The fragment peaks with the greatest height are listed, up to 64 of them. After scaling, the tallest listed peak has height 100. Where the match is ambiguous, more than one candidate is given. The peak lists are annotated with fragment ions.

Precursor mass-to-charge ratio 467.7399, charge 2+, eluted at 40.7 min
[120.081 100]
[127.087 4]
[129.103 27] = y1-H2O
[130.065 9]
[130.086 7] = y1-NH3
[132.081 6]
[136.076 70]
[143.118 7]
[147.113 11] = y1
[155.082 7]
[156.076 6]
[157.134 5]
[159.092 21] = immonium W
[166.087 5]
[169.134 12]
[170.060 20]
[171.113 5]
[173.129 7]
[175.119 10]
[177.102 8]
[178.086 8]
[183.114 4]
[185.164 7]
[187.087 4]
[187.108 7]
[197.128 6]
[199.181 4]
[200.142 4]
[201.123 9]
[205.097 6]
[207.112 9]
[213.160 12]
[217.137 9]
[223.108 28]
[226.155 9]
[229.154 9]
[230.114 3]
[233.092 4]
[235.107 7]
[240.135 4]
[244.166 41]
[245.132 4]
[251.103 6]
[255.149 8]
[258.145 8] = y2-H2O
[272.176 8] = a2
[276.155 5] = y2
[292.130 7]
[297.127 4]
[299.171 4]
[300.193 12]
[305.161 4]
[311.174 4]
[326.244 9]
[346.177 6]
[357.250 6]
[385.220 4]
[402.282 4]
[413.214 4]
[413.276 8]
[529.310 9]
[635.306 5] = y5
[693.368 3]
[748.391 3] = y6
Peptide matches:
1) WLMLDEK (0.80)
Observed mass: 933.465 Da

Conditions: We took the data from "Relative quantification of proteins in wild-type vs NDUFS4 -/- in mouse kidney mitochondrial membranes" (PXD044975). The analysed material came from Mus musculus. Experimental condition: material: kidney mitochondrial membranes; genotype: Ndufs4 knockout (-/-); health: Leigh syndrome model; time: age 4-5 weeks. Peptides were produced with trypsin as the protease. Recorded with HCD fragmentation (instrument: Q Exactive HF).